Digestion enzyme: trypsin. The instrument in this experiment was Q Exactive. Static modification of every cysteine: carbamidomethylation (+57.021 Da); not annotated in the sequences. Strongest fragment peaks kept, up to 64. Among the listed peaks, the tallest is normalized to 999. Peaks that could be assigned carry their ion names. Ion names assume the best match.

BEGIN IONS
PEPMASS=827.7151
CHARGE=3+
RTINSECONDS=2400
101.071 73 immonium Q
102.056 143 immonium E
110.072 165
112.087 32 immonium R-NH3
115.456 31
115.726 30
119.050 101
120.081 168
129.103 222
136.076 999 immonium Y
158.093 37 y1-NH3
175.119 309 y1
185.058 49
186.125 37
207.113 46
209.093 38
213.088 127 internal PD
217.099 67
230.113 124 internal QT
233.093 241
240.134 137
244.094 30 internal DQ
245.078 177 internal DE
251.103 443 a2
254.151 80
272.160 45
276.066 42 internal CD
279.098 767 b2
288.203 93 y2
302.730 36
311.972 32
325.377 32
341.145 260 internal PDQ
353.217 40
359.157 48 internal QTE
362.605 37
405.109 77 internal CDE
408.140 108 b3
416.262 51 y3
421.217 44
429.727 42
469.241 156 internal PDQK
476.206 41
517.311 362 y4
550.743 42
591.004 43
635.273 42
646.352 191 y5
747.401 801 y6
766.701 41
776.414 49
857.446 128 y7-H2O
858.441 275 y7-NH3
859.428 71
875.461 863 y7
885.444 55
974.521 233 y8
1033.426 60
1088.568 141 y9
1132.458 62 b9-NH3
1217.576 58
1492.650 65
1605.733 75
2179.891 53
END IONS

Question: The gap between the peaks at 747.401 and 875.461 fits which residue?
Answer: The gap comes to 128.060. The residue that fits is glutamine (Q), residue mass 128.059.

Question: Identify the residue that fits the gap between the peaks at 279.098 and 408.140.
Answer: Gap: 129.042 | Match: glutamate (E) | Residue mass: 129.043

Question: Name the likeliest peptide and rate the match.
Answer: YDEPDQKLCDENVQTETQLR
Assignment confidence: 99%
Lower-ranked matches: -

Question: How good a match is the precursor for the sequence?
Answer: Against the calculated m/z of 827.7115, the error is +4.4 ppm.

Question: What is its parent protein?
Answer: Glutamyl-tRNA(Gln) amidotransferase subunit C (gatC, A0A0B7GSW9, Treponema phagedenis), residues 47 to 66.

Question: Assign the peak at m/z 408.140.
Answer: mz=408.140; ion=b3; description=the first 3 residues (YDE), charge 1+